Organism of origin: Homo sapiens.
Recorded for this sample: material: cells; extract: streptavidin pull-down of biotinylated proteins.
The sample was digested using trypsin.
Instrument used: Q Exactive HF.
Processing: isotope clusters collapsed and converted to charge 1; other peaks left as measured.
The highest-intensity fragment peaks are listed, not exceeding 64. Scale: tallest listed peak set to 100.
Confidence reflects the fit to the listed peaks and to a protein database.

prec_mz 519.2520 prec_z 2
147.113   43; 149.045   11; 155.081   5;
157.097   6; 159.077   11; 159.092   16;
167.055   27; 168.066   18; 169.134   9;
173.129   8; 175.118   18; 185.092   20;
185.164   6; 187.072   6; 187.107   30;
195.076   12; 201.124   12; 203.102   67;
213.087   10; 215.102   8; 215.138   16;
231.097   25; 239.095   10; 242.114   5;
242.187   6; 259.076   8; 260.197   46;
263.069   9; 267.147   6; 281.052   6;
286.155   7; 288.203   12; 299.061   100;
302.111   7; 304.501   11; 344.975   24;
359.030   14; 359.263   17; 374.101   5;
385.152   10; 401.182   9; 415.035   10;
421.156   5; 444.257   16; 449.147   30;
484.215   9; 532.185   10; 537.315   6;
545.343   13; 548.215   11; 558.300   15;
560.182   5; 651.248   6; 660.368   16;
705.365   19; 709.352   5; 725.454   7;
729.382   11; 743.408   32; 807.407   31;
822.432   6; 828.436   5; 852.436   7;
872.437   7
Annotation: [(147.11, "y1 +K"), (260.20, "y2 +L"), (359.26, "y3 +V"), (545.34, "y4 +W"), (660.37, "y5 +D"), (807.41, "y6 +M(+15.99)"), (231.10, "b2 +TE"), (242.19, "y2-H2O"), (743.41, "y6-CH4SO"), (213.09, "b2-H2O"), (203.10, "a2"), (401.18, "internal DWV"), (449.15, "internal M(+15.99)DW"), (548.22, "internal M(+15.99)DWV"), (159.09, "W immonium")]
Candidate sequences:
#1 TEM(+15.99)DWVLK [99%]
Formula: C46H72N10O15S
Calculated mass: 1036.4899 Da
Error: -0.5 ppm
Explained intensity: 38%
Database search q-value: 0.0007
Species: Homo sapiens
Measured neutral mass: 1036.489 Da